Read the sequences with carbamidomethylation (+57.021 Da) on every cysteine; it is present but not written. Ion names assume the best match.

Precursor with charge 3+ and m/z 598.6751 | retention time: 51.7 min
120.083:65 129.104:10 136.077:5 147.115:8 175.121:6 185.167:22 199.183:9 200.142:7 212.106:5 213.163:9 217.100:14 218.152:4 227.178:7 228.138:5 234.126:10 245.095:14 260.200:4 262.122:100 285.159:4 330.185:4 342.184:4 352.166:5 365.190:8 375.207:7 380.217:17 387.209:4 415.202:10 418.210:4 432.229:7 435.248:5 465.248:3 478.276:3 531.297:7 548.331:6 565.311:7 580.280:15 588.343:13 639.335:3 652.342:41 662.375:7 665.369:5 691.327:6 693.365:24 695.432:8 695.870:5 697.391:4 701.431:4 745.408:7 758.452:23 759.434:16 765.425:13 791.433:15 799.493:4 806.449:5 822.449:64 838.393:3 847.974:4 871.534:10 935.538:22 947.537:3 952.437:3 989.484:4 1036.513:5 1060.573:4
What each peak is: 147.115: y1, 260.200: y2, 697.391: y12 2+, 791.433: y14 2+, 847.974: y15 2+, 213.163: b2, 129.104: y1-H2O, 185.167: a2, 136.077: immonium Y
Peptide candidates:
1) VLSTYGLDKEDISILK (90%)
PTMs: none | Formula: C81H136N18O27 | Calculated mass: 1792.9822 Da | Share of listed intensity explained: 11% | Bonds covered: 5 of 15 | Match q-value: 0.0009 | Protein match: FtsX-like permease family protein (RAK27_01070, A0AAW9K4I5) | Residues the ladder does not order: S3-T4, Y5-I14
Apparently also in the isolation window: FNIGISSLM[Oxidation]AK (2+, m/z 598.83): 218.152: y2, 262.122: b2, 365.190: y3, 375.207: b3, 432.229: b4, 478.276: y4, 565.311: y5, 652.342: y6, 765.425: y7, 822.449: y8, 935.538: y9

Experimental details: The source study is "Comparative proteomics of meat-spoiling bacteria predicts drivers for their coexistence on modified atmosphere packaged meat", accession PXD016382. The peptides come from proteins digested with trypsin. Spectra were acquired by HCD fragmentation; the instrument was Q Exactive HF-X.